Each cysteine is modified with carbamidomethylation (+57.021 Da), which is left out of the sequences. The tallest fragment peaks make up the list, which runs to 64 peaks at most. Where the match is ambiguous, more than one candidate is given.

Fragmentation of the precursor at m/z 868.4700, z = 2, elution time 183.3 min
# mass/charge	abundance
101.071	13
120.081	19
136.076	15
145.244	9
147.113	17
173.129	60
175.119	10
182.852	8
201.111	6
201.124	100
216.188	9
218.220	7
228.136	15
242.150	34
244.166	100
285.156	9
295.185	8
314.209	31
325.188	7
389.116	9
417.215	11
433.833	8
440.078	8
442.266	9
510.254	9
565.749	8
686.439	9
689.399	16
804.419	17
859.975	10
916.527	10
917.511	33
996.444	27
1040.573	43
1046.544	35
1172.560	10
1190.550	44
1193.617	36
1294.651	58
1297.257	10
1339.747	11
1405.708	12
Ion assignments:
* 101.071 = imm Q
* 120.081 = imm F
* 147.113 = y1
* 173.129 = a2
* 201.124 = b2
* 242.150 = internal-LQ
* 244.166 = y2
* 314.209 = b3
* 442.266 = b4
* 689.399 = y6
* 804.419 = y7
* 917.511 = y8
* 1046.544 = y9
* 1193.617 = y10
* 1294.651 = y11
* 1405.708 = y12-NH3
Putative peptide: TVLQTFELDGFQIPK
Estimated probability: 99%
Competing matches: none
Elemental formula: C81H126N18O24; Monoisotopic mass: 1734.9192 Da; Precursor mass error: +3.6 ppm; Cleavages seen: 10 of 14; Order taken from the database: T1-V2, G10-I13

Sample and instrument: Sample source (organism): Homo sapiens. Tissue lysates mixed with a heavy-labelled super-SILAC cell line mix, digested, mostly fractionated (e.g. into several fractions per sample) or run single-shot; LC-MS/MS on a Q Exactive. Sample details: material: cell line. Proteins were subjected to digestion with trypsin. Precursors were fragmented using HCD.